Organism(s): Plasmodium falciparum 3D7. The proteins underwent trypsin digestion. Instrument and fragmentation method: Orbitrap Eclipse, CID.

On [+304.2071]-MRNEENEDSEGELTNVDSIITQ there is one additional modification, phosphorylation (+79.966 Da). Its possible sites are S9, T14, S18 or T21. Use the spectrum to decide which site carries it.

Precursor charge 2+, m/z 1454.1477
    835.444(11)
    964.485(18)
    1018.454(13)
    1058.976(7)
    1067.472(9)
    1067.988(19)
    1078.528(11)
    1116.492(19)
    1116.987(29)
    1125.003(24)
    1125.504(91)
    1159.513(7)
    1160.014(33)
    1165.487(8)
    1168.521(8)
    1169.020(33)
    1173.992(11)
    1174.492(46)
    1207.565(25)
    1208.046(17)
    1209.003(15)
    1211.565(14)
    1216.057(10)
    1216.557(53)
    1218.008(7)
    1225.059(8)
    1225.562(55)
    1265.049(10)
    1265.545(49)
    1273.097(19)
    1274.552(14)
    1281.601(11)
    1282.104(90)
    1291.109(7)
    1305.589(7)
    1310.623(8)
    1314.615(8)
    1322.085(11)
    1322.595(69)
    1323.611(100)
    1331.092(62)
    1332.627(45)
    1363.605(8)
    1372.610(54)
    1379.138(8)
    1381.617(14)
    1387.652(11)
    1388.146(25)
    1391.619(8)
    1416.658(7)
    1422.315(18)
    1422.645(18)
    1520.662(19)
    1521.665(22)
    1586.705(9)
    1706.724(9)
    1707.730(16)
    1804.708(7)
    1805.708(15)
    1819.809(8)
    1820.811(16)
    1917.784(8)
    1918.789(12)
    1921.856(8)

Placement on S9 fits b12 at 1804.708 and b13 at 1917.784; placement on T14 does not. The assignment to S9 agrees with b17^2 at 1173.992, b12 at 1804.708 and b13 at 1917.784, while the assignment to S18 does not. Take b17^2 at 1173.992, b12 at 1804.708 and b13 at 1917.784: this evidence fits S9 and not T21. [+304.2071]-MRNEENEDS[+79.9663]EGELTNVDSIITQ, with S9 as the site.

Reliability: 0.98
Assigned peaks: 835.44 [b4], 964.49 [b5 +E], 1078.53 [b6 +N], 1207.57 [b7 +E], 1322.60 [b8 +D], 1804.71 [b12], 1917.78 [b13 +L], 1173.99 [b17^2], 1391.62 [b9-H3PO4], 1520.66 [b10-H3PO4], 1706.72 [b12-H3PO4], 1819.81 [b13-H3PO4], 1125.00 [b17-H3PO4^2], 1165.49 [b17-NH3^2], 1168.52 [b18-H3PO4^2], 1209.00 [b18-NH3^2], 1225.06 [b19-H3PO4^2], 1265.05 [b19-H2O^2], 1265.55 [b19-NH3^2], 1281.60 [b20-H3PO4^2], 1322.09 [b20-NH3^2], 1372.61 [b21-NH3^2], 1521.67 [b10-H3PO4 M+1], 1707.73 [b12-H3PO4 M+1], 1805.71 [b12 M+1], 1820.81 [b13-H3PO4 M+1], 1918.79 [b13 M+1]